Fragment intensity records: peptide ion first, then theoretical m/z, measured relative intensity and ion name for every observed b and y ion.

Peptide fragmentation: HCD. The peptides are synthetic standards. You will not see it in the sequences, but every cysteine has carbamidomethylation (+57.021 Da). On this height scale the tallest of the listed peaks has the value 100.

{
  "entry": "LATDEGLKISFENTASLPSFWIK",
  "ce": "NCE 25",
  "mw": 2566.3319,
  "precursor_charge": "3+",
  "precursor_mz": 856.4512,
  "data": {"147.113": [6.0, "y1"],"185.128": [12.0, "b2"],"260.197": [5.0, "y2"],"286.176": [5.0, "b3"],"389.218": [6.0, "y6++"],"401.203": [4.0, "b4"],"445.760": [2.0, "y7++"],"446.276": [5.0, "y3"],"530.246": [6.0, "b5"],"587.267": [4.0, "b6"],"593.345": [2.0, "y4"],"632.340": [2.0, "y11++"],"652.840": [5.0, "b12++"],"680.377": [2.0, "y5"],"700.351": [9.0, "b7"],"709.862": [8.0, "b13++"],"760.386": [25.0, "b14++"],"777.429": [100.0, "y6"],"795.904": [6.0, "b15++"],"813.912": [1.0, "y14++"],"828.446": [8.0, "b8"],"839.420": [6.0, "b16++"],"890.513": [16.0, "y7"],"895.962": [2.0, "b17++"],"934.501": [4.0, "y16++"],"941.530": [6.0, "b9"],"977.545": [66.0, "y8"],"1019.554": [6.0, "y18++"],"1028.562": [5.0, "b10"],"1048.583": [36.0, "y9"],"1061.539": [2.0, "b20++"],"1084.075": [4.0, "y19++"],"1141.589": [7.0, "y20++"],"1149.630": [10.0, "y10"],"1154.578": [2.0, "b21++"],"1175.631": [5.0, "b11"],"1192.113": [9.0, "y21++"],"1227.631": [3.0, "y22++"],"1263.673": [6.0, "y11"],"1304.673": [8.0, "b12"],"1392.716": [2.0, "y12"],"1418.716": [3.0, "b13"]}
}

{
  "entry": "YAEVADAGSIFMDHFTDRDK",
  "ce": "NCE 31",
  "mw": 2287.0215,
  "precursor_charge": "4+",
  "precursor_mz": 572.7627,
  "data": {"147.113": [4.0, "y1"],"235.108": [24.0, "b2"],"364.150": [22.0, "b3"],"418.241": [9.0, "y3"],"437.864": [3.0, "y10+++"],"459.725": [18.0, "y7++"],"463.219": [12.0, "b4"],"475.559": [2.0, "y11+++"],"517.239": [12.0, "y8++"],"533.268": [3.0, "y4"],"534.256": [6.0, "b5"],"582.759": [25.0, "y9++"],"634.315": [13.0, "y5"],"649.283": [23.0, "b6"],"656.293": [100.0, "y10++"],"712.835": [25.0, "y11++"],"720.320": [3.0, "b7"],"756.351": [15.0, "y12++"],"777.341": [5.0, "b8"],"781.384": [15.0, "y6"],"784.862": [32.0, "y13++"],"820.380": [12.0, "y14++"],"864.373": [3.0, "b9"],"877.894": [8.0, "y15++"],"878.388": [9.0, "b16++"],"913.412": [8.0, "y16++"],"918.443": [14.0, "y7"],"1033.470": [7.0, "y8"],"1164.510": [4.0, "y9"],"1311.579": [2.0, "y10"]}
}

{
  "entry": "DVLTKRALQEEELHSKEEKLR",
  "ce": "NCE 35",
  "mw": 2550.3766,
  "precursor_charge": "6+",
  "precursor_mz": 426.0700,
  "data": {"175.119": [91.8, "y1"],"208.653": [5.5, "y3++"],"215.103": [32.9, "b2"],"262.161": [2.7, "b7+++"],"273.174": [19.2, "y4++"],"288.203": [63.0, "y2"],"337.695": [2.7, "y5++"],"342.861": [64.4, "y8+++"],"380.556": [41.1, "y9+++"],"392.737": [2.7, "b7++"],"401.743": [15.1, "y6++"],"416.298": [46.6, "y3"],"423.570": [11.0, "y10+++"],"445.259": [95.9, "y7++"],"449.279": [2.7, "b8++"],"466.584": [6.8, "y11+++"],"513.309": [4.1, "b9++"],"513.788": [100.0, "y8++"],"545.341": [41.1, "y4"],"570.330": [26.0, "y9++"],"577.830": [4.1, "b10++"],"634.852": [19.2, "y10++"],"642.351": [4.1, "b11++"],"665.692": [5.5, "y16+++"],"674.383": [47.9, "y5"],"699.373": [15.1, "y11++"],"708.390": [5.5, "y17+++"],"755.401": [8.2, "b19+++"],"763.894": [11.0, "y12++"],"802.478": [17.8, "y6"],"889.510": [34.3, "y7"],"1026.569": [2.7, "y8"]}
}

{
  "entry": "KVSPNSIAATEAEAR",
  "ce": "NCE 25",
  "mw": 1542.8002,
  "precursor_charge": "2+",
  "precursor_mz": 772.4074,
  "data": {"175.119": [12.0, "y1"],"228.171": [23.0, "b2"],"246.156": [55.0, "y2"],"315.203": [56.0, "b3"],"375.199": [7.0, "y3"],"446.236": [21.0, "y4"],"615.310": [35.0, "y12++"],"658.826": [70.0, "y13++"],"676.326": [16.0, "y6"],"726.414": [23.0, "b7"],"747.363": [28.0, "y7"],"818.400": [70.0, "y8"],"868.489": [9.0, "b9"],"931.484": [22.0, "y9"],"1018.516": [17.0, "y10"],"1132.559": [12.0, "y11"],"1229.612": [100.0, "y12"],"1298.659": [24.0, "b13"],"1316.644": [58.0, "y13"],"1415.713": [20.0, "y14"]}
}

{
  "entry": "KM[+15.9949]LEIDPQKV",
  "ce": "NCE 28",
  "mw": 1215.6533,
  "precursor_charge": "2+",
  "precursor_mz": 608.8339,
  "data": {"246.181": [40.0, "y2"],"276.138": [8.0, "b2"],"373.691": [1.0, "b6++"],"374.240": [2.0, "y3"],"389.222": [5.0, "b3"],"422.218": [2.0, "b7++"],"471.293": [96.0, "y4"],"518.264": [7.0, "b4"],"544.786": [1.0, "y9++"],"550.294": [3.0, "b9++"],"586.320": [9.0, "y5"],"631.348": [15.0, "b5"],"699.404": [6.0, "y6"],"746.375": [100.0, "b6"],"828.446": [7.0, "y7"],"843.428": [3.0, "b7"],"941.530": [16.0, "y8"],"971.487": [41.0, "b8"],"1088.566": [13.0, "y9"]}
}

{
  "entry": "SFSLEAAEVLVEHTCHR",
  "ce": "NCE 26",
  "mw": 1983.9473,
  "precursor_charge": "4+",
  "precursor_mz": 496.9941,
  "data": {"175.119": [9.0, "y1"],"235.108": [19.0, "b2"],"312.178": [2.0, "y2"],"322.140": [3.0, "b3"],"351.175": [3.0, "y8+++"],"355.661": [9.0, "y5++"],"384.198": [6.0, "y9+++"],"420.182": [21.0, "y6++"],"450.891": [2.0, "y11+++"],"469.717": [59.0, "y7++"],"472.209": [3.0, "y3"],"526.259": [100.0, "y8++"],"564.266": [14.0, "b5"],"573.256": [10.0, "y4"],"575.793": [83.0, "y9++"],"635.304": [14.0, "b6"],"640.314": [52.0, "y10++"],"675.833": [27.0, "y11++"],"706.341": [8.0, "b7"],"706.856": [2.0, "b13++"],"710.315": [10.0, "y5"],"711.351": [30.0, "y12++"],"775.873": [45.0, "y13++"],"835.383": [10.0, "b8"],"839.358": [10.0, "y6"],"938.426": [7.0, "y7"]}
}

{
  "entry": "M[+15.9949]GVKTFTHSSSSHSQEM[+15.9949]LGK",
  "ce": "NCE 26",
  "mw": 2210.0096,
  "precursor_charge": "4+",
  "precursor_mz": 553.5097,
  "data": {"147.113": [13.0, "y1"],"204.134": [13.0, "y2"],"205.064": [8.7, "b2"],"304.133": [13.0, "b3"],"317.218": [4.3, "y3"],"404.697": [17.4, "y7++"],"459.729": [30.4, "b8++"],"464.254": [4.3, "y4"],"468.551": [17.4, "b13+++"],"477.549": [30.4, "y13+++"],"497.561": [21.7, "b14+++"],"503.245": [21.7, "b9++"],"511.232": [4.3, "y14+++"],"516.743": [8.7, "y9++"],"540.247": [17.4, "b15+++"],"560.259": [8.7, "y10++"],"583.262": [17.4, "b16+++"],"593.296": [17.4, "y5"],"593.937": [13.0, "y16+++"],"603.775": [30.4, "y11++"],"632.273": [34.8, "b17+++"],"633.793": [8.7, "b12++"],"636.635": [26.1, "y17+++"],"647.291": [100.0, "y12++"],"669.968": [8.7, "b18+++"],"680.344": [4.3, "b6"],"688.665": [13.0, "y19+++"],"702.322": [17.4, "b13++"],"715.820": [21.7, "y13++"],"721.355": [13.0, "y6"],"781.391": [17.4, "b7"],"808.387": [26.1, "y7"]}
}

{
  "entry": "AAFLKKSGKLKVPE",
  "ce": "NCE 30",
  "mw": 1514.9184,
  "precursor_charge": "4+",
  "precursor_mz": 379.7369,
  "data": {"143.081": [16.0, "b2"],"148.060": [17.0, "y1"],"245.113": [100.0, "y2"],"290.150": [3.0, "b3"],"344.182": [6.0, "y3"],"348.890": [1.0, "b10+++"],"402.242": [17.0, "b8++"],"409.599": [13.0, "y11+++"],"424.611": [3.0, "b12+++"],"429.258": [2.0, "y8++"],"456.962": [1.0, "b13+++"],"458.622": [32.0, "y12+++"],"466.290": [23.0, "b9++"],"472.277": [3.0, "y4"],"482.301": [33.0, "y13+++"],"493.306": [7.0, "y9++"],"522.832": [11.0, "b10++"],"557.353": [20.0, "y10++"],"585.361": [4.0, "y5"],"613.895": [21.0, "y11++"],"687.429": [5.0, "y12++"],"803.477": [8.0, "b8"],"857.509": [2.0, "y8"],"931.572": [3.0, "b9"],"985.604": [2.0, "y9"]}
}

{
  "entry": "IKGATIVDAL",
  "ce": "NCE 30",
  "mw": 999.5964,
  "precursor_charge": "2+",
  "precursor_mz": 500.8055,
  "data": {"132.102": [100.0, "y1"],"203.139": [60.0, "y2"],"236.150": [1.0, "b5++"],"242.186": [11.0, "b2"],"299.208": [2.0, "b3"],"318.166": [12.0, "y3"],"342.226": [5.0, "b7++"],"370.245": [7.0, "b4"],"399.740": [43.0, "b8++"],"417.234": [6.0, "y4"],"435.258": [5.0, "b9++"],"471.293": [17.0, "b5"],"584.377": [58.0, "b6"],"683.445": [30.0, "b7"],"798.472": [86.0, "b8"],"869.509": [47.0, "b9"],"887.520": [9.0, "y9"]}
}

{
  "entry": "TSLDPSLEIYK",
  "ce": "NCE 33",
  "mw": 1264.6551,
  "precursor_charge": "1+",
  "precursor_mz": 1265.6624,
  "data": {"147.113": [3.0, "y1"],"189.087": [4.0, "b2"],"310.176": [11.0, "y2"],"417.198": [14.0, "b4"],"423.260": [13.0, "y3"],"514.251": [4.0, "b5"],"552.303": [19.0, "y4"],"601.283": [5.0, "b6"],"665.387": [10.0, "y5"],"714.367": [12.0, "b7"],"752.419": [4.0, "y6"],"843.409": [35.0, "b8"],"849.472": [100.0, "y7"],"956.494": [14.0, "b9"],"964.499": [6.0, "y8"],"1077.583": [3.0, "y9"],"1119.557": [3.0, "b10"],"1164.615": [1.0, "y10"]}
}

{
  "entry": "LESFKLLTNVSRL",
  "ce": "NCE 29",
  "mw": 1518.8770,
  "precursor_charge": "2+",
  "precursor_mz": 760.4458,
  "data": {"243.134": [33.3, "b2"],"330.166": [26.7, "b3"],"375.235": [13.3, "y3"],"522.332": [26.7, "y9++"],"588.346": [20.0, "y5"],"595.866": [13.3, "y10++"],"605.329": [13.3, "b5"],"639.382": [60.0, "y11++"],"689.394": [66.7, "y6"],"694.898": [26.7, "b12++"],"703.904": [53.3, "y12++"],"718.413": [33.3, "b6"],"802.478": [100.0, "y7"],"831.497": [20.0, "b7"],"915.562": [100.0, "y8"],"1043.657": [26.7, "y9"],"1190.726": [6.7, "y10"],"1277.758": [13.3, "y11"]}
}

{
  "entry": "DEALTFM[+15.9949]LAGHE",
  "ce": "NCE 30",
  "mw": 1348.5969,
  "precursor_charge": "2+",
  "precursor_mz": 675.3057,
  "data": {"148.060": [7.0, "y1"],"245.077": [98.0, "b2"],"285.119": [16.0, "y2"],"316.114": [100.0, "b3"],"342.141": [25.0, "y3"],"410.687": [5.0, "y7++"],"413.178": [21.0, "y4"],"429.198": [8.0, "b4"],"461.210": [4.0, "y8++"],"517.752": [3.0, "y9++"],"526.262": [16.0, "y5"],"530.246": [6.0, "b5"],"673.297": [20.0, "y6"],"820.366": [29.0, "y7"],"921.413": [53.0, "y8"],"1034.498": [16.0, "y9"],"1105.535": [10.0, "y10"]}
}